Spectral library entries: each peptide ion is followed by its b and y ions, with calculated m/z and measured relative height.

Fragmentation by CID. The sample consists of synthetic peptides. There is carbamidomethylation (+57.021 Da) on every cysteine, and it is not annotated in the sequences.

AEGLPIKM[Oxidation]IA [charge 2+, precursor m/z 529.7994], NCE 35
mz:201.09 int:6 [b2]
mz:203.14 int:3 [y2]
mz:258.11 int:16 [b3]
mz:344.71 int:5 [y6 2+]
mz:350.17 int:2 [y3]
mz:355.22 int:1 [b7 2+]
mz:371.19 int:37 [b4]
mz:401.25 int:3 [y7 2+]
mz:428.73 int:17 [b8 2+]
mz:429.76 int:3 [y8 2+]
mz:468.25 int:4 [b5]
mz:478.27 int:6 [y4]
mz:485.28 int:90 [b9 2+]
mz:494.28 int:7 [y9 2+]
mz:581.33 int:6 [b6]
mz:591.35 int:1 [y5]
mz:688.41 int:100 [y6]
mz:709.42 int:4 [b7]
mz:801.49 int:1 [y7]
mz:856.46 int:17 [b8]
mz:858.51 int:8 [y8]
mz:969.54 int:1 [b9]

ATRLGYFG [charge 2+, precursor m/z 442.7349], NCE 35
mz:173.09 int:27 [b2]
mz:223.11 int:28 [y2]
mz:329.19 int:11 [b3]
mz:356.69 int:95 [y6 2+]
mz:386.17 int:4 [y3]
mz:405.22 int:62 [b7 2+]
mz:407.22 int:17 [y7 2+]
mz:443.19 int:1 [y4]
mz:499.30 int:7 [b5]
mz:556.28 int:5 [y5]
mz:662.36 int:40 [b6]
mz:712.38 int:100 [y6]
mz:809.43 int:2 [b7]
mz:813.43 int:2 [y7]

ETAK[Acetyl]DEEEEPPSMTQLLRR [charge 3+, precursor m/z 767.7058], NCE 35
mz:393.75 int:1 [y6 2+]
mz:472.24 int:1 [b4]
mz:502.79 int:1 [y8 2+]
mz:551.31 int:6 [y9 2+]
mz:552.22 int:2 [b9 2+]
mz:599.84 int:62 [y10 2+]
mz:664.36 int:18 [y11 2+]
mz:685.45 int:2 [y5]
mz:728.88 int:13 [y12 2+]
mz:758.31 int:5 [b13 2+]
mz:793.40 int:29 [y13 2+]
mz:808.84 int:2 [b14 2+]
mz:857.93 int:27 [y14 2+]
mz:915.44 int:100 [y15 2+]
mz:1000.49 int:10 [y16 2+]
mz:1036.01 int:8 [y17 2+]
mz:1086.53 int:1 [y18 2+]
mz:1103.44 int:2 [b9]

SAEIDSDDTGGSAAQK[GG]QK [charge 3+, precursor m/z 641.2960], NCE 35
mz:288.12 int:18 [b3]
mz:394.22 int:1 [y6 2+]
mz:401.20 int:11 [b4]
mz:466.25 int:1 [y8 2+]
mz:494.76 int:2 [y9 2+]
mz:516.23 int:5 [b5]
mz:517.31 int:3 [y3]
mz:545.29 int:7 [y10 2+]
mz:603.26 int:11 [b6]
mz:660.31 int:15 [y12 2+]
mz:703.83 int:25 [y13 2+]
mz:716.40 int:4 [y5]
mz:761.34 int:88 [y14 2+]
mz:787.44 int:2 [y6]
mz:817.88 int:57 [y15 2+]
mz:833.32 int:1 [b8]
mz:874.47 int:9 [y7]
mz:882.41 int:100 [y16 2+]
mz:888.39 int:1 [b17 2+]

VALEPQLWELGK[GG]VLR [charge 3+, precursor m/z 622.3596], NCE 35
mz:284.20 int:5 [b3]
mz:288.20 int:3 [y2]
mz:315.21 int:1 [y4 2+]
mz:343.72 int:2 [y5 2+]
mz:387.27 int:4 [y3]
mz:400.26 int:3 [y6 2+]
mz:413.24 int:13 [b4]
mz:464.78 int:3 [y7 2+]
mz:557.82 int:3 [y8 2+]
mz:614.36 int:5 [y9 2+]
mz:629.41 int:2 [y4]
mz:638.35 int:2 [b6]
mz:678.39 int:2 [y10 2+]
mz:686.43 int:10 [y5]
mz:726.92 int:100 [y11 2+]
mz:739.90 int:2 [b12 2+]
mz:751.43 int:4 [b7]
mz:791.44 int:16 [y12 2+]
mz:799.51 int:4 [y6]
mz:845.98 int:1 [b14 2+]
mz:847.98 int:64 [y13 2+]
mz:883.50 int:8 [y14 2+]
mz:928.56 int:3 [y7]
mz:937.51 int:2 [b8]
mz:1066.56 int:3 [b9]
mz:1114.64 int:2 [y8]

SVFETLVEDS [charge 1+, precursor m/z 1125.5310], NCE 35
mz:463.22 int:1 [b4]
mz:562.27 int:3 [y5]
mz:564.27 int:2 [b5]
mz:663.32 int:4 [y6]
mz:677.35 int:29 [b6]
mz:776.42 int:54 [b7]
mz:792.36 int:6 [y7]
mz:905.46 int:44 [b8]
mz:939.43 int:18 [y8]
mz:1020.49 int:100 [b9]
mz:1038.50 int:2 [y9]

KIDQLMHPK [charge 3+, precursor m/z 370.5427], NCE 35
mz:147.11 int:15 [y1]
mz:179.11 int:1 [b3 2+]
mz:191.12 int:6 [y3 2+]
mz:242.19 int:15 [b2]
mz:243.14 int:8 [b4 2+]
mz:244.17 int:58 [y2]
mz:256.64 int:17 [y4 2+]
mz:299.68 int:8 [b5 2+]
mz:313.18 int:21 [y5 2+]
mz:357.21 int:31 [b3]
mz:365.20 int:64 [b6 2+]
mz:377.21 int:10 [y6 2+]
mz:381.22 int:32 [y3]
mz:433.73 int:71 [b7 2+]
mz:434.72 int:67 [y7 2+]
mz:482.26 int:44 [b8 2+]
mz:485.27 int:31 [b4]
mz:491.26 int:82 [y8 2+]
mz:512.26 int:100 [y4]
mz:598.36 int:15 [b5]
mz:625.35 int:12 [y5]
mz:729.40 int:7 [b6]

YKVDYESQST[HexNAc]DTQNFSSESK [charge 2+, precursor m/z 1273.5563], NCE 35
mz:391.23 int:5 [b3]
mz:450.22 int:6 [y4]
mz:506.26 int:28 [b4]
mz:537.25 int:16 [y5]
mz:669.32 int:10 [b5]
mz:684.32 int:10 [y6]
mz:798.36 int:49 [y7]
mz:885.40 int:10 [b7]
mz:926.42 int:14 [y8]
mz:1013.46 int:36 [b8]
mz:1027.47 int:100 [y9]
mz:1100.49 int:20 [b9]
mz:1127.98 int:2 [y18 2+]
mz:1142.50 int:22 [y10]
mz:1156.99 int:4 [b18 2+]
mz:1404.62 int:4 [b10]
mz:1446.62 int:6 [y11]
mz:1519.64 int:17 [b11]
mz:1533.66 int:15 [y12]
mz:1620.69 int:1 [b12]
mz:1661.71 int:5 [y13]
mz:1748.75 int:19 [y14]
mz:1862.79 int:4 [b14]
mz:1877.79 int:5 [y15]